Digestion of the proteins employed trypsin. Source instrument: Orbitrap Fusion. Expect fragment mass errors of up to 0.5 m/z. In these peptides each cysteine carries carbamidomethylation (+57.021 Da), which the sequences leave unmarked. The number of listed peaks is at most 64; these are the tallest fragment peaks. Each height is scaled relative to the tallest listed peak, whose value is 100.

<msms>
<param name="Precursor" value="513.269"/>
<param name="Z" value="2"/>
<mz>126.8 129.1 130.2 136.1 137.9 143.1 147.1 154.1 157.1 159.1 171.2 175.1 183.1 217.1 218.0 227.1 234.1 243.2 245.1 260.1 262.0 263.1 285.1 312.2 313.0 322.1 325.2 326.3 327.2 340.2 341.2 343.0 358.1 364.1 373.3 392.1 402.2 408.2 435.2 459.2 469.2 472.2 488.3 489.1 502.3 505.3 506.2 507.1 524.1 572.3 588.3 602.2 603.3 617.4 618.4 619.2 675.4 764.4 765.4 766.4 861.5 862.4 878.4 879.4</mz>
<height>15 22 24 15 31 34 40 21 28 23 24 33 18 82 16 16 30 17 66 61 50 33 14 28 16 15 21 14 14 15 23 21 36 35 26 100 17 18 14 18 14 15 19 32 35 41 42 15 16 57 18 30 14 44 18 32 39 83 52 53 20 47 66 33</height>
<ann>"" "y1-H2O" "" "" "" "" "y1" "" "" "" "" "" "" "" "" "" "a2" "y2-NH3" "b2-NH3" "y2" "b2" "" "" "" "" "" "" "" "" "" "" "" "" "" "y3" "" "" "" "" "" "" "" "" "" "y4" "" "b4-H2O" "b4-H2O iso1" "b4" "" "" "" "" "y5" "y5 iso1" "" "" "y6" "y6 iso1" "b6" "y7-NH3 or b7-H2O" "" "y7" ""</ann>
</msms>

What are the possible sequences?
  FNFDEIIK (99%)

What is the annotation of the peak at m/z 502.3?
Ion y4 is the peak at m/z 502.3: the last 4 residues (EIIK), charge 1+.

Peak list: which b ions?
b2, b4 and b6.

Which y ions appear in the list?
y1, y2, y3, y4, y5, y6 and y7.

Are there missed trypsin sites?
None present.